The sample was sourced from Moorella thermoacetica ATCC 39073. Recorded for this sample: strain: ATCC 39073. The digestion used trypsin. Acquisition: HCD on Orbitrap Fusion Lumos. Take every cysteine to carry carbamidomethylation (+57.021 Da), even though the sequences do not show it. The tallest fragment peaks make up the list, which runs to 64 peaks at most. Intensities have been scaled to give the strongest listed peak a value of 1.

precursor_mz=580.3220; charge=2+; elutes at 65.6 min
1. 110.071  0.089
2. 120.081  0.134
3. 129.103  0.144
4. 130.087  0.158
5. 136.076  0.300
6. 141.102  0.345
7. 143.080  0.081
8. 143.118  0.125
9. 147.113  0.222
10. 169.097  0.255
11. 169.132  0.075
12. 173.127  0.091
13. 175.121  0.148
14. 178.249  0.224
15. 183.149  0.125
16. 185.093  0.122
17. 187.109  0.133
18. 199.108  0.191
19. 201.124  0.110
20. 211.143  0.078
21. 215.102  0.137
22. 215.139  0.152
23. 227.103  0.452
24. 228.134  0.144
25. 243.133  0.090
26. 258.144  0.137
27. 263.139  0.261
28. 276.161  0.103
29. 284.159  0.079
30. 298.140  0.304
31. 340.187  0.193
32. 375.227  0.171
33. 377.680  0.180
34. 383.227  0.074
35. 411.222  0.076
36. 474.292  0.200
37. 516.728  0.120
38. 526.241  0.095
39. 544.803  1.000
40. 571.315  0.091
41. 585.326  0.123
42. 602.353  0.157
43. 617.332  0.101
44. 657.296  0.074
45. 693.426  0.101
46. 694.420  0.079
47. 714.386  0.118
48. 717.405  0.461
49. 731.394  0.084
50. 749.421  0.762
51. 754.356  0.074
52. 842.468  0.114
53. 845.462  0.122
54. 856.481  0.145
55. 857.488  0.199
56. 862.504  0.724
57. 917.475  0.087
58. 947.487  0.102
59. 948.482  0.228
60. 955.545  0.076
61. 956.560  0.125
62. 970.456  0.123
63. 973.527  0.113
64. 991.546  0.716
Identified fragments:
y1	147.11
y3	375.23
y4	474.29
y5	602.35
y6	749.42
y7	862.50
y8	991.55
y9^2	544.80
b2	169.10
b3	298.14
b4	411.22
y1-18	129.10
y1-17	130.09
y2-18	258.14
y5-17	585.33
y8-18	973.53
a2	141.10
a4	383.23
p-18^2	571.32
int. PE-28	199.11
int. EL-28	215.14
int. PE	227.10
int. QV	228.13
int. EL	243.13
int. PEL	340.19
int. PELFQV	714.39
F immonium	120.08
Matches:
1. APELFQVVEK, 0.99
Modifications: none | Formula: C54H86N12O16 | Neutral mass: 1158.629 Da | Order taken from the database: V8-E9